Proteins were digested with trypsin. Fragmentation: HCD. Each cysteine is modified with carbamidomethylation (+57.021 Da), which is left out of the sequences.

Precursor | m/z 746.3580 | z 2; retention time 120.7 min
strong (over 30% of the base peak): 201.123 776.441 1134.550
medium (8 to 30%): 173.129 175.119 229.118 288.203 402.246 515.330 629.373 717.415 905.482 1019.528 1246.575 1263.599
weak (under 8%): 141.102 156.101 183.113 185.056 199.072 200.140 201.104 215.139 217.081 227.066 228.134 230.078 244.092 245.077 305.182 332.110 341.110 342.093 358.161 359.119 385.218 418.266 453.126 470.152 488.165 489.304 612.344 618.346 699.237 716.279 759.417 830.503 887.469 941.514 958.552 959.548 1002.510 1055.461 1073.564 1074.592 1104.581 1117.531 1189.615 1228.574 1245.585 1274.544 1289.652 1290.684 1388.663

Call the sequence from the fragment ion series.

The uncharged mass of the precursor at m/z 746.3580 (2+) is 1490.701 Da.

y series | from C-terminus | start H2O + H+ (19.018):
y1 175.119: +156.101 = R
y2 288.203: +113.084 = L/I
y3 402.246: +114.043 = N
y4 515.330: +113.084 = L/I
y5 629.373: +114.043 = N
y6 776.441: +147.068 = F
y7 905.482: +129.041 = E
y8 1019.528: +114.046 = N
y9 1134.550: +115.022 = D
y10 1263.599: +129.049 = E
MH+ exceeds the last y ion by 228.11, corresponding to a gap that may be D + L/I, or E + V, or M + P (this step gives no order)

The b series is read from the N-terminus and starts from a proton (1.007):
b2 229.118: +228.111 = a gap that may be D + L/I, or E + V, or M + P (this step gives no order)
b3 358.161: +129.043 = E
b? 716.279: +358.118 = unidentified residues

So far the sequence reads <228.111>EDNEFNLNLR, with masses in place of the unread parts. Each L may be isoleucine.

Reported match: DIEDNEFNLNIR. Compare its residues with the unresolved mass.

DI weighs 228.111, for the gap of 228.111.
Calculated mass 1490.700 Da; observed 1490.701 Da.

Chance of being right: 99%
Annotated peaks:
175.119 y1
200.140 int NL-CO
201.123 a2
217.081 int ED-CO
227.066 int ED-H2O
228.134 int NL
229.118 b2
230.078 int DN
244.092 int NE
245.077 int ED
288.203 y2
341.110 int EDN-H2O
358.161 b3
359.119 int EDN
385.218 y3-NH3
402.246 y3
488.165 int EDNE
515.330 y4
612.344 y5-NH3
629.373 y5
716.279 b6
759.417 y6-NH3
776.441 y6
887.469 y7-H2O
905.482 y7
1019.528 y8
1117.531 y9-NH3
1134.550 y9
1245.585 y10-H2O
1246.575 y10-NH3
1263.599 y10